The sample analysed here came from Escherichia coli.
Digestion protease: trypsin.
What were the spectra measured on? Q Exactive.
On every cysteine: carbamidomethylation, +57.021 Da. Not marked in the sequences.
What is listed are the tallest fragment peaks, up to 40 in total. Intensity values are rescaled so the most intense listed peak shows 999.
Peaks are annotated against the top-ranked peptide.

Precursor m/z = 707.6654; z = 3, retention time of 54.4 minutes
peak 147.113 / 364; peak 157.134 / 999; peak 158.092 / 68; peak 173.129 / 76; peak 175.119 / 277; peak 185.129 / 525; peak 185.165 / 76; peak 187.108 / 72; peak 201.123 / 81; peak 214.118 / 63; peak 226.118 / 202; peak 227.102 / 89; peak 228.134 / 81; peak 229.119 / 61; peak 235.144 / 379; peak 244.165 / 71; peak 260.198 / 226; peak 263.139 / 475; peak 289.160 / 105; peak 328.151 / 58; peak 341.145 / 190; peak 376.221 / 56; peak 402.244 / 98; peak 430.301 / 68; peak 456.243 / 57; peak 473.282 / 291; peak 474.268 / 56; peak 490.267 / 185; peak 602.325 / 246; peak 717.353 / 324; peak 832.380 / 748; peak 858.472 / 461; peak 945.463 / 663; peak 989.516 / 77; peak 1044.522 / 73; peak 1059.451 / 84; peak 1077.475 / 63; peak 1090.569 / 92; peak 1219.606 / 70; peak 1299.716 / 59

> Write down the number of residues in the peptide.
Residue count: 18.

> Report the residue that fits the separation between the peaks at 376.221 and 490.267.
The match is asparagine (N): gap 114.046, residue mass 114.043.

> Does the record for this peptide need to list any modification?
Yes. The peptide carries the following: deamidation on N12.

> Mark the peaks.
y1: 175.119
y2: 289.160
y3: 402.244
y4: 473.282
y5: 602.325
y6: 717.353
y7: 832.380
y8: 945.463
y9: 1044.522
b2: 263.139
b3: 376.221
b4: 490.267
b9: 1077.475
y1-NH3: 158.092
b9-H2O: 1059.451
a2: 235.144
internal-AL-CO: 157.134
internal-AL: 185.129
internal-SV: 187.108
internal-IN[+0.9840]-CO: 201.123
internal-PQ: 226.118
internal-LN: 228.134
internal-IN[+0.9840]: 229.119
internal-PQD: 341.145

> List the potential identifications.
1) VYLNPQDCSVIN[+0.9840]DEALNR (prob. 99%)

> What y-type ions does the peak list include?
y1, y2, y3, y4, y5, y6, y7, y8 and y9.

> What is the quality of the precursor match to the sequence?
That is an error of -4.7 ppm, since the calculated m/z is 707.6688.

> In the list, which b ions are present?
b2, b3, b4 and b9.

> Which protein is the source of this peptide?
Putative glucose-6-phosphate 1-epimerase (yeaD, P39173), residues 210 to 227.